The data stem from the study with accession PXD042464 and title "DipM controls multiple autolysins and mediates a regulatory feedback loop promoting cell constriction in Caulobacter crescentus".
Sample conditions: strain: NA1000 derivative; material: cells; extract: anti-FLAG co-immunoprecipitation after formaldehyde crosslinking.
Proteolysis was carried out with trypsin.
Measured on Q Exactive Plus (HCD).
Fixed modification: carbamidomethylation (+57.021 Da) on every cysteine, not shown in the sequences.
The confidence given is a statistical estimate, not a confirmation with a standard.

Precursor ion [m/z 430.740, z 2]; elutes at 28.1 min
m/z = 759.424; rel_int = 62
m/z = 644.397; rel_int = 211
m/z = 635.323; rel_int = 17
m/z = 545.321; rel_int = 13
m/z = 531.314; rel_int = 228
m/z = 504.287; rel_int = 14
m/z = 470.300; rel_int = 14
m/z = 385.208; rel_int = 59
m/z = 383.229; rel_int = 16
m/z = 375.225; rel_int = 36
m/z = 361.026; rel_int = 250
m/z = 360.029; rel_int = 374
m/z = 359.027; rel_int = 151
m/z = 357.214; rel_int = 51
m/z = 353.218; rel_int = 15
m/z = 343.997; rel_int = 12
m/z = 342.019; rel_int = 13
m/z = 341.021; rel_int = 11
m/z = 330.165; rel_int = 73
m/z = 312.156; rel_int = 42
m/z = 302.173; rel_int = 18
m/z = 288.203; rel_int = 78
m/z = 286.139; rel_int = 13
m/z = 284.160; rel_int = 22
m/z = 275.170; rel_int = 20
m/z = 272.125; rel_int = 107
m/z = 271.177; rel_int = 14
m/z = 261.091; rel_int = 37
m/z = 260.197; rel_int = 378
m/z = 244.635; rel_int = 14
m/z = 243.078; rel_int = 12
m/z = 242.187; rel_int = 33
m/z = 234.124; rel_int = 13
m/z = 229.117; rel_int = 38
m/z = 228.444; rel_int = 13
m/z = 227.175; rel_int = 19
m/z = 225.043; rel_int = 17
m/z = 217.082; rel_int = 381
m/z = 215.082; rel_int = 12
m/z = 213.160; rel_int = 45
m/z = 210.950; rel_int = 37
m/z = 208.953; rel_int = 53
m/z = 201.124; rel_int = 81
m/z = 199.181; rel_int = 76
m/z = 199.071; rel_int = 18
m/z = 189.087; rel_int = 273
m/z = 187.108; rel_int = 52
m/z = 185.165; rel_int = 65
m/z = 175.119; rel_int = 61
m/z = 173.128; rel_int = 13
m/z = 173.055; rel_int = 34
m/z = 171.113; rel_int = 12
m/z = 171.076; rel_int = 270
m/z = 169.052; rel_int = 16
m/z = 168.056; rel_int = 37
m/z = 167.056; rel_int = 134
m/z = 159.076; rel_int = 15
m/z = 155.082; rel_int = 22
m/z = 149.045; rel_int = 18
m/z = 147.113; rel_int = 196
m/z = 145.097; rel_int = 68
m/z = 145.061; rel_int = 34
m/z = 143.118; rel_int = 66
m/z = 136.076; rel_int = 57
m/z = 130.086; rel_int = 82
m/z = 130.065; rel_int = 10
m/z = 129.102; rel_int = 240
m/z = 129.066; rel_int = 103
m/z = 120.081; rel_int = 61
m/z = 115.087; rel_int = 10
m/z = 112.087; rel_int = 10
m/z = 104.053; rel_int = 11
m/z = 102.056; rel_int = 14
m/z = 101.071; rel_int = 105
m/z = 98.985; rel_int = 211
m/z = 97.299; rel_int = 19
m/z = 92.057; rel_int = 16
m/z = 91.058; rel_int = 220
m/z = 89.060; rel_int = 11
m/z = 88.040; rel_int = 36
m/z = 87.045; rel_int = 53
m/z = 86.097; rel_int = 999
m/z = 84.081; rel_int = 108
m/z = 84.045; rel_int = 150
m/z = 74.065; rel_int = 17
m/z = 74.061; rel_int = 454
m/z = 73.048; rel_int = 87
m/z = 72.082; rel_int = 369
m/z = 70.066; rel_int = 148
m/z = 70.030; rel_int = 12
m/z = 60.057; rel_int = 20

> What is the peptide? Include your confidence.
TDLVGDLK [firm, 99%]

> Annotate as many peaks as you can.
{"72.08": "imm. V", "74.06": "a1", "84.08": "imm. K-NH3", "86.10": "imm. L/I", "88.04": "imm. D", "129.10": "y1-H2O", "130.09": "y1-NH3", "145.06": "internal GD-CO", "147.11": "y1", "173.06": "internal GD", "185.17": "internal LV-CO", "189.09": "a2", "199.07": "b2-H2O", "201.12": "internal DL-CO", "213.16": "internal LV", "217.08": "b2", "229.12": "internal DL", "242.19": "y2-H2O", "260.20": "y2", "272.13": "internal VGD", "286.14": "internal GDL", "302.17": "a3", "312.16": "b3-H2O", "330.17": "b3", "357.21": "y3-H2O", "375.23": "y3", "385.21": "internal DLVG", "531.31": "y5", "644.40": "y6", "759.42": "y7"}

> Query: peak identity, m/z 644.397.
The signal at m/z 644.397 corresponds to y6, namely the last 6 residues (LVGDLK), charge 1+.

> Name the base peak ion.
The ion imm. L/I accounts for m/z 86.097: the immonium ion of leucine or isoleucine.

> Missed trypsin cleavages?
None present.

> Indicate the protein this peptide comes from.
Methionine adenosyltransferase (metK, A0A0H3C5U2), residues 397 to 404.